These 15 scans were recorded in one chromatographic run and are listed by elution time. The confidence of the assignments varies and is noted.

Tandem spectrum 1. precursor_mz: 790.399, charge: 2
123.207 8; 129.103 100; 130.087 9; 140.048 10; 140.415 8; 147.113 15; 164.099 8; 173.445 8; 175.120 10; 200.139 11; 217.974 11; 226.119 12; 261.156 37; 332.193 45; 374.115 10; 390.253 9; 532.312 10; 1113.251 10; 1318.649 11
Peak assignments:
* 147.113 = y1 +K
* 261.156 = y2 +N
* 332.193 = y3 +A
* 532.312 = y5 +TV
* 200.139 = b2 +KA
* 1318.649 = b13
* 129.103 = y1-H2O
* 130.087 = y1-NH3
Likeliest peptide: KASC[Carbamidomethyl]EAGTEITVANK at M+1
Confidence: 90%
Runners-up: none
Modified residues: carbamidomethylation on C4; Theoretical neutral mass: 1577.7719 Da; Intensity explained: 70%; Protein: Kazal-like domain-containing protein (NEMVEDRAFT_v1g652, A7S7C8); Protein's organism: Nematostella vectensis; Observed mass: 1578.783 Da (M+1 peak)

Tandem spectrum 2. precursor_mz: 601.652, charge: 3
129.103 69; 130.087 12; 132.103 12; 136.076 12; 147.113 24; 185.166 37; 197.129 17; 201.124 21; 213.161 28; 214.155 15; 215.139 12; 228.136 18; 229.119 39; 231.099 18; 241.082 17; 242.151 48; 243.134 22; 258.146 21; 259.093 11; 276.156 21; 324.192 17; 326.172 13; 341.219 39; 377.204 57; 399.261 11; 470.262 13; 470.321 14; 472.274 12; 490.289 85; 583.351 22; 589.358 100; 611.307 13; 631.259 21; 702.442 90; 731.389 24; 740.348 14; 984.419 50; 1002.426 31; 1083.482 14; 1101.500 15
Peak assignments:
* 147.113 = y1 +K
* 276.156 = y2 +E
* 377.204 = y3 +T
* 490.289 = y4 +L
* 589.358 = y5 +V
* 702.442 = y6 +L
* 259.093 = b2 +EE
* 1002.426 = b8
* 1101.500 = b9 +V
* 129.103 = y1-H2O
* 130.087 = y1-NH3
* 258.146 = y2-H2O
* 472.274 = y4-H2O
* 241.082 = b2-H2O
* 611.307 = b5-H2O
* 740.348 = b6-H2O
* 984.419 = b8-H2O
* 1083.482 = b9-H2O
* 231.099 = a2
* 185.166 = int VL-CO
* 197.129 = int LT-H2O
* 213.161 = int VL
* 215.139 = int LT
* 243.134 = int EI
Likeliest peptide: EEIKEEEDVLVLTEK
Confidence: 99%
Runners-up: none
Modified residues: none; Theoretical neutral mass: 1801.9197 Da; Intensity explained: 70%; Protein: Protein disulfide-isomerase (NEMVEDRAFT_v1g118540, A7SHH5); Protein's organism: Nematostella vectensis; Observed mass: 1801.934 Da

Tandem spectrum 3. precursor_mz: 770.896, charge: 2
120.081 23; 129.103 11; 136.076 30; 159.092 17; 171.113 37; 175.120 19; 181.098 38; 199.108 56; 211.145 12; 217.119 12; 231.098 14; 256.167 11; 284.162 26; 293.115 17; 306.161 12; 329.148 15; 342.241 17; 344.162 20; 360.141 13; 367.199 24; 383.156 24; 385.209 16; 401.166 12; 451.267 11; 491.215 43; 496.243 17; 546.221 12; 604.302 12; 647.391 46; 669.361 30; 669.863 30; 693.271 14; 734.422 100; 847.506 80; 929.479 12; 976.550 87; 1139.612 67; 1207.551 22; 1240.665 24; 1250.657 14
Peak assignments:
* 175.120 = y1 +R
* 451.267 = y3 +YL
* 647.391 = y5 +PV
* 734.422 = y6 +S
* 847.506 = y7 +I
* 976.550 = y8 +E
* 1139.612 = y9 +Y
* 1240.665 = y10 +T
* 669.361 = y11++ +P
* 401.166 = b4
* 693.271 = b6 +YE
* 383.156 = b4-H2O
* 546.221 = b5-H2O
* 171.113 = int PT-CO
* 181.098 = int PT-H2O
* 199.108 = int PT
* 284.162 = int SPV
* 293.115 = int YE
* 491.215 = int PTYE
* 604.302 = int PTYEI
* 136.076 = immonium Y
* 669.863 = y11++ isotope
Likeliest peptide: SDPTYEISPVYLR at M+1
Confidence: 99%
Runners-up: none
Modified residues: none; Theoretical neutral mass: 1538.7617 Da; Intensity explained: 74%; Protein: Metalloendopeptidase (NEMVEDRAFT_v1g98917, A7RZN5); Protein's organism: Nematostella vectensis; Observed mass: 1539.777 Da (M+1 peak)

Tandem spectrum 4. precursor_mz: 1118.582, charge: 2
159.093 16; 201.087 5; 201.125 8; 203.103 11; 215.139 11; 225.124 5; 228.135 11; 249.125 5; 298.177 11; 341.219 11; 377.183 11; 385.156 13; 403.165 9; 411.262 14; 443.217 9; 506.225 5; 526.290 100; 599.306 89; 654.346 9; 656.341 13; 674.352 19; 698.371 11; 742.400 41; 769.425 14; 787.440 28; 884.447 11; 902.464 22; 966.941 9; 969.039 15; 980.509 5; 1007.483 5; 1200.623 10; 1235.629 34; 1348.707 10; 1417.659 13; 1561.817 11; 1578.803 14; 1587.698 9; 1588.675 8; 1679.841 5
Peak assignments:
* 599.306 = y5
* 698.371 = y6 +V
* 1578.803 = y14
* 1679.841 = y15 +T
* 443.217 = b4
* 225.124 = b2-H2O
* 215.139 = a2
Likeliest peptide: ELEAITPNNDDIIVVPPEEK at M+1
Confidence: 85%
Runners-up: none
Modified residues: none; Theoretical neutral mass: 2234.1318 Da; Intensity explained: 22%; Protein: VWFA domain-containing protein (NEMVEDRAFT_v1g207953, A7S7E3); Protein's organism: Nematostella vectensis; Observed mass: 2235.149 Da (M+1 peak)

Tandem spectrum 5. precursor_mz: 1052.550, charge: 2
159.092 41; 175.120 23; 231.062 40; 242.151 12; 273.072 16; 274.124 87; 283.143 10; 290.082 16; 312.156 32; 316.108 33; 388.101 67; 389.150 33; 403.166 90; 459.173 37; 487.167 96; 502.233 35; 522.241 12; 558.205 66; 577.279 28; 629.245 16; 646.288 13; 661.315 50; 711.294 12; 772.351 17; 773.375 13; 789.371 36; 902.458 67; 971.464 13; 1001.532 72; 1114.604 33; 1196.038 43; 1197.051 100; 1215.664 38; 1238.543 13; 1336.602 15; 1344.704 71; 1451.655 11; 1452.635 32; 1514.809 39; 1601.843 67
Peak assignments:
* 661.315 = y6
* 789.371 = y7 +Q
* 902.458 = y8 +L
* 1001.532 = y9 +V
* 1114.604 = y10 +I
* 1215.664 = y11 +T
* 1344.704 = y12 +E
* 1514.809 = y14 +GI
* 1601.843 = y15 +S
* 274.124 = b2 +IC[Carbamidomethyl]
* 403.166 = b3 +E
* 502.233 = b4 +V
* 646.288 = b6 +SG
* 772.351 = y7-NH3
* 971.464 = b9-H2O
* 242.151 = int LQ
* 290.082 = int C[Carbamidomethyl]E
* 389.150 = int C[Carbamidomethyl]EV
Likeliest peptide: IC[Carbamidomethyl]EVSGIETIVLQGEEAQK at M+1
Confidence: 99%
Runners-up: none
Modified residues: carbamidomethylation on C2; Theoretical neutral mass: 2102.0565 Da; Intensity explained: 51%; Protein: Alanine--glyoxylate aminotransferase (NEMVEDRAFT_v1g170730, A7SHM7); Protein's organism: Nematostella vectensis; Observed mass: 2103.085 Da (M+1 peak)

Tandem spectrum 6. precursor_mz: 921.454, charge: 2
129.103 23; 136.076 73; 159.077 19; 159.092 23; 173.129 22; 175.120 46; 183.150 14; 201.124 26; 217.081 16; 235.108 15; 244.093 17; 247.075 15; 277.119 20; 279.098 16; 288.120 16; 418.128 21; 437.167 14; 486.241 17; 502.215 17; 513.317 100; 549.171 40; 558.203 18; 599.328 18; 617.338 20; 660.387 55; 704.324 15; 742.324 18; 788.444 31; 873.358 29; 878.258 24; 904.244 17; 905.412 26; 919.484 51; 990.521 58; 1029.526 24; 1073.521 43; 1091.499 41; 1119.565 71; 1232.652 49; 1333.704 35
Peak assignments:
* 175.120 = y1 +R
* 513.317 = y4 +PQI
* 660.387 = y5 +F
* 788.444 = y6 +Q
* 919.484 = y7 +M
* 990.521 = y8 +A
* 1119.565 = y9 +E
* 1232.652 = y10 +L
* 1333.704 = y11 +T
* 159.077 = b2 +SA
* 437.167 = b4 +YD
* 704.324 = b7-H2O
* 235.108 = int AY
* 279.098 = int YD
* 288.120 = int DAT
* 136.076 = immonium Y
Likeliest peptide: SAYDATLEAMQFPQIR at M+1
Confidence: 99%
Runners-up: none
Modified residues: none; Theoretical neutral mass: 1839.8825 Da; Intensity explained: 55%; Protein: ATP-citrate synthase (NEMVEDRAFT_v1g211386, A7SFA3); Protein's organism: Nematostella vectensis; Observed mass: 1840.893 Da (M+1 peak)

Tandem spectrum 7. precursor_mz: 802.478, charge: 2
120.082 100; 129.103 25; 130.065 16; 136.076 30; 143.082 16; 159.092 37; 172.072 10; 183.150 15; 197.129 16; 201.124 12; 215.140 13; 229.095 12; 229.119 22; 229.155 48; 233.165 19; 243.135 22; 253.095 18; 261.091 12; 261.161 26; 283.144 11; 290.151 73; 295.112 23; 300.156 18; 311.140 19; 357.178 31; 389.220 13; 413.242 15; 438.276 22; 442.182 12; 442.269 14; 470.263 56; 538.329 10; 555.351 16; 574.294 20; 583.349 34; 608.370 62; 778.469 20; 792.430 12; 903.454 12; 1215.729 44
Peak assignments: -
Likeliest peptide: unknown
Observed mass: 1602.941 Da

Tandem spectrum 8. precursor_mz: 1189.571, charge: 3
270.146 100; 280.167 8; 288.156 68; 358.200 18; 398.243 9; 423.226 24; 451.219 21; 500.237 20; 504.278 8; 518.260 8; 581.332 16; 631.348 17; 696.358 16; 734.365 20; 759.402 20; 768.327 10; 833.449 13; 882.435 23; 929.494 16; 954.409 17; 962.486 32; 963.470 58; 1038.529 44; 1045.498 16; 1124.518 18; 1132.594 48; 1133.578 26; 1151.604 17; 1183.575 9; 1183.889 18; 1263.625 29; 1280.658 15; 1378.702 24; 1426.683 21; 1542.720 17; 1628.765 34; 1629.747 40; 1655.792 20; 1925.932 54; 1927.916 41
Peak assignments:
* 581.332 = y5
* 696.358 = y6 +D
* 882.435 = y7 +W
* 1038.529 = y9 +GV
* 1151.604 = y10 +L
* 1280.658 = y11 +E
* 768.327 = b8
* 954.409 = b9 +W
* 1124.518 = b11 +GI
* 1263.625 = y11-NH3
* 398.243 = int GQIV
Likeliest peptide: HAAEGNTSWGIDGESGQIVDMQELGVWDTYAVK at M+3
Confidence: 80%
Runners-up: HAAEGNTSWGIDGESGQIVDMQ[Deamidated]ELGVWDTYAVK at M+2 (confidence 5%)
Deamidation and a 13C precursor both add about 1 Da.
Protein: T-complex protein 1 subunit gamma (NEMVEDRAFT_v1g237354, A7SLL4); Protein's organism: Nematostella vectensis; Observed mass: 3565.691 Da (M+3 peak)

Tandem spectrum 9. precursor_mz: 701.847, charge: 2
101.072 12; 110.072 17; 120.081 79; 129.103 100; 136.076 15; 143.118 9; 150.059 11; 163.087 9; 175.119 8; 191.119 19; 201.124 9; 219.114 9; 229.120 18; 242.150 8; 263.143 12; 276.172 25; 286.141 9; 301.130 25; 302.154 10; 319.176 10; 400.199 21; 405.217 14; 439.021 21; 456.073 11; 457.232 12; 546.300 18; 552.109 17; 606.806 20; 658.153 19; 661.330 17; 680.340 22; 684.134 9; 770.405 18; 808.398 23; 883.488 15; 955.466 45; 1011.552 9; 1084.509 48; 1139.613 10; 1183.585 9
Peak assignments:
* 175.119 = y1 +R
* 546.300 = y5
* 661.330 = y6 +D
* 808.398 = y7 +F
* 955.466 = y8 +F
* 606.806 = y10++ +KE
* 319.176 = b2 +[Carbamyl]-FK
* 1084.509 = b8
* 302.154 = b2-NH3
* 163.087 = a1
* 405.217 = int KEF
* 120.081 = immonium F
Likeliest peptide: [Carbamyl]-FKEFFDNLSGR
Confidence: 85%
Runners-up: none
Modified residues: carbamylation on the N-terminus; Theoretical neutral mass: 1401.6677 Da; Intensity explained: 38%; Protein: Uncharacterized protein (NEMVEDRAFT_v1g243450, A7S7W7); Protein's organism: Nematostella vectensis; Observed mass: 1401.679 Da

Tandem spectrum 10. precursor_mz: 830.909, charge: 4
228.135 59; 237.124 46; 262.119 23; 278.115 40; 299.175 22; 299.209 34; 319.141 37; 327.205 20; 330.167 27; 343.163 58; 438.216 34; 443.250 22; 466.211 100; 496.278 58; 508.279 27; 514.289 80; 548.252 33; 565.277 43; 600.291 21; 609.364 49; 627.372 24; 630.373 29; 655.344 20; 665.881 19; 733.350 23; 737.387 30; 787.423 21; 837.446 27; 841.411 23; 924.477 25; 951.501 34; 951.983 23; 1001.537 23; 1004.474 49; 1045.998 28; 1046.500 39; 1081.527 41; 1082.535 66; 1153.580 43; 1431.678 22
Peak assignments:
* 508.279 = y4
* 655.344 = y5 +F
* 841.411 = y7 +AD
* 1004.474 = y8 +Y
Likeliest peptide: SDPAEIQKEIMTNGPVEGAFTVYADFPTYK at M+2
Confidence: 40%
Runners-up: SDPAEIQKEIMTN[Deamidated]GPVEGAFTVYADFPTYK at M+1 (confidence 20%)
Deamidation and a 13C precursor both add about 1 Da.
Observed mass: 3319.607 Da (M+2 peak)

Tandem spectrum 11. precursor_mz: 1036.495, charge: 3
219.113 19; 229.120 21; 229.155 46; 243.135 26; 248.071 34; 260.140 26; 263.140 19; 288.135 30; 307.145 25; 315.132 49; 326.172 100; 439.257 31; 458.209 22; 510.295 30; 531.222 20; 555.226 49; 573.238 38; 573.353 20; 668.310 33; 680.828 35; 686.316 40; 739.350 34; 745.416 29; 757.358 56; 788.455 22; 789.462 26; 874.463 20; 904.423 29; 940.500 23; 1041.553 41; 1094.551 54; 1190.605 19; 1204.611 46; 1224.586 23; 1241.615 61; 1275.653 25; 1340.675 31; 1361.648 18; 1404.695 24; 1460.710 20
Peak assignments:
* 745.416 = y7
* 874.463 = y8 +E
* 1094.551 = y10 +GY
* 1241.615 = y11 +F
* 1340.675 = y12 +V
* 288.135 = b2 +TW
* 531.222 = b4 +QD
* 1224.586 = y11-NH3
* 260.140 = a2
Likeliest peptide: TWQDIFDGKSDTN[Deamidated]WAVFGYEGNTNVLK at M+1
Confidence: 80%
Runners-up: TWQDIFDGKSDTNWAVFGYEGNTNVLK at M+2 (confidence 10%)
Deamidation and a 13C precursor both add about 1 Da.
Protein: ADF-H domain-containing protein (NEMVEDRAFT_v1g223980, A7T8Z0); Protein's organism: Nematostella vectensis; Observed mass: 3106.463 Da (M+1 peak)

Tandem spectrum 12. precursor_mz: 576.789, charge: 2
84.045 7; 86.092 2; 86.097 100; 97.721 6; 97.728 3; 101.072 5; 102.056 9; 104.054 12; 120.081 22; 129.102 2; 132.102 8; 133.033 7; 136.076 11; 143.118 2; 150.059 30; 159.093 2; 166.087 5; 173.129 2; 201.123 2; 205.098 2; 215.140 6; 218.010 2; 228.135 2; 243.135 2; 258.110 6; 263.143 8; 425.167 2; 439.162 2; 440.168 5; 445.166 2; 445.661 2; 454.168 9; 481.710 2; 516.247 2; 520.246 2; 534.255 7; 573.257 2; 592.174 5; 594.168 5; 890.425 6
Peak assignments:
* 150.059 = y1 +M
* 263.143 = y2 +L
* 520.246 = y4 +QE
* 205.098 = b2 +FG
* 534.255 = b5 +ITD
* 890.425 = b8 +VQE
* 516.247 = b5-H2O
* 215.140 = int IT
* 228.135 = int VQ
* 243.135 = int EL
* 258.110 = int QE
* 84.045 = immonium E-H2O
* 86.097 = immonium L/I
* 101.072 = immonium Q
* 102.056 = immonium E
* 104.054 = immonium M
* 120.081 = immonium F
Likeliest peptide: FGITDVQELM
Confidence: 99%
Runners-up: none
Modified residues: none; Theoretical neutral mass: 1151.5533 Da; Intensity explained: 72%; Protein: Opine dehydrogenase domain-containing protein (NEMVEDRAFT_v1g179381, A7RLH1); Protein's organism: Nematostella vectensis; Observed mass: 1151.563 Da

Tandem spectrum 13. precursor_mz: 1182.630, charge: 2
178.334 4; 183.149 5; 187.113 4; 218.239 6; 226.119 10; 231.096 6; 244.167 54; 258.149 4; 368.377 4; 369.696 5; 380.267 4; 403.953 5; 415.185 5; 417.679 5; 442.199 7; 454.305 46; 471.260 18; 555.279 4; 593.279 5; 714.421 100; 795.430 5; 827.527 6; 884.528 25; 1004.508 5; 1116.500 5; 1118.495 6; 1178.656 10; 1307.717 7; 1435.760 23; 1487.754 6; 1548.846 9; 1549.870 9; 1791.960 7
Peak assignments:
* 244.167 = y2 +PK
* 454.305 = y4 +PL
* 714.421 = y6 +PY
* 884.528 = y8 +GI
* 1178.656 = y10 +FF
* 1435.760 = y12 +EQ
* 1548.846 = y13 +L
* 226.119 = b3-H2O
* 442.199 = b5-H2O
* 555.279 = b6-H2O
* 231.096 = int TE
* 471.260 = int IPYP
Likeliest peptide: AATESLNQLEQFFGIPYPLPK at M+1
Confidence: 85%
Runners-up: none
Modified residues: none; Theoretical neutral mass: 2362.2209 Da; Intensity explained: 74%; Protein: glutamyl aminopeptidase (NEMVEDRAFT_v1g207110, A7S5H5); Protein's organism: Nematostella vectensis; Observed mass: 2363.245 Da (M+1 peak)

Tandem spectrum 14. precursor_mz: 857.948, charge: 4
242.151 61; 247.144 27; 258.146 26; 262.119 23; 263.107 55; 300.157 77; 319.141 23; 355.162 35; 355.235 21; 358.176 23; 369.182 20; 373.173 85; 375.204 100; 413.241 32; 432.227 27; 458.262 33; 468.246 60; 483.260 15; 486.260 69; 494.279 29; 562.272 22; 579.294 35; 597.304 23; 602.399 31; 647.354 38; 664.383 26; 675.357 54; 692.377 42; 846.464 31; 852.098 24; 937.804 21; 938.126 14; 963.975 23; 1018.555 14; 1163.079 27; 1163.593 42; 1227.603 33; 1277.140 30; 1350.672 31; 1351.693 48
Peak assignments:
* 602.399 = y5
* 846.464 = y7 +ED
* 1018.555 = y9 +TA
* 647.354 = y11++ +FQ
* 1163.079 = y20++
* 1227.603 = y21++ +E
* 1277.140 = y22++ +V
* 1350.672 = y23++ +F
* 258.146 = b3 +SVA
* 373.173 = b4 +D
* 486.260 = b5 +L
* 355.162 = b4-H2O
* 468.246 = b5-H2O
* 458.262 = a5
* 300.157 = int ADL
* 355.235 = int LIQ
* 375.204 = int QFV
* 413.241 = int ADLI
Likeliest peptide: SVADLIQFVEGTLQNM[Oxidation]QDKFQTAEDSIVKR at M+2
Confidence: 90%
Runners-up: none
Modified residues: oxidation on M16; Theoretical neutral mass: 3425.7137 Da; Intensity explained: 53%; Protein: Heat shock factor binding protein 1 (NEMVEDRAFT_v1g83261, A7RIV7); Protein's organism: Nematostella vectensis; Observed mass: 3427.763 Da (M+2 peak)

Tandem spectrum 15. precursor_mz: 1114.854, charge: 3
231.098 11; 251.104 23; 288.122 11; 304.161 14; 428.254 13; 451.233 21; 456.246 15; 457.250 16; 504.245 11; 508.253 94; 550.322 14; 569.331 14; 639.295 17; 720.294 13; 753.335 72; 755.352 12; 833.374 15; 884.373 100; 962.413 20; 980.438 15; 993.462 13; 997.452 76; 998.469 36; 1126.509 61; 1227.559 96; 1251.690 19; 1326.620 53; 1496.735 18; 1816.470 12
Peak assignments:
* 304.161 = y2 +ER
* 451.233 = y3 +F
* 508.253 = y4 +G
* 639.295 = y5 +M
* 753.335 = y6 +N
* 884.373 = y7 +M
* 997.452 = y8 +I
* 1126.509 = y9 +E
* 1227.559 = y10 +T
* 1326.620 = y11 +V
* 1496.735 = y13 +GL
* 251.104 = b2 +SY
* 980.438 = b9
* 962.413 = b9-H2O
* 231.098 = int TE
* 288.122 = int AES
Likeliest peptide: SYIEEAESALATGTEYEGLVTEIMNMGFER at M+2
Confidence: 90%
Runners-up: none
Modified residues: none; Theoretical neutral mass: 3339.5163 Da; Intensity explained: 78%; Protein: UV excision repair protein RAD23 (NEMVEDRAFT_v1g246958, A7SRL4); Protein's organism: Nematostella vectensis; Observed mass: 3341.540 Da (M+2 peak)

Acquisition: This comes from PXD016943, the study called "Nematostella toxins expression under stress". Sample organism: Nematostella vectensis. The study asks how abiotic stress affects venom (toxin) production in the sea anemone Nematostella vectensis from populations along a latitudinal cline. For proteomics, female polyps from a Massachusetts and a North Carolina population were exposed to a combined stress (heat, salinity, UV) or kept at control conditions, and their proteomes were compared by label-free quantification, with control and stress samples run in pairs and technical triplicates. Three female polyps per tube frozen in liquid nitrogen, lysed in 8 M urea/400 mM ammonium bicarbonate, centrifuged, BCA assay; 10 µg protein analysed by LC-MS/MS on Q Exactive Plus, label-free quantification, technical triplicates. Recorded for this sample: material: whole polyps (3 females pooled); strain: North Carolina population; treatment: control (20 °C, normal conditions). Digested with trypsin. MS/MS fragmentation: HCD.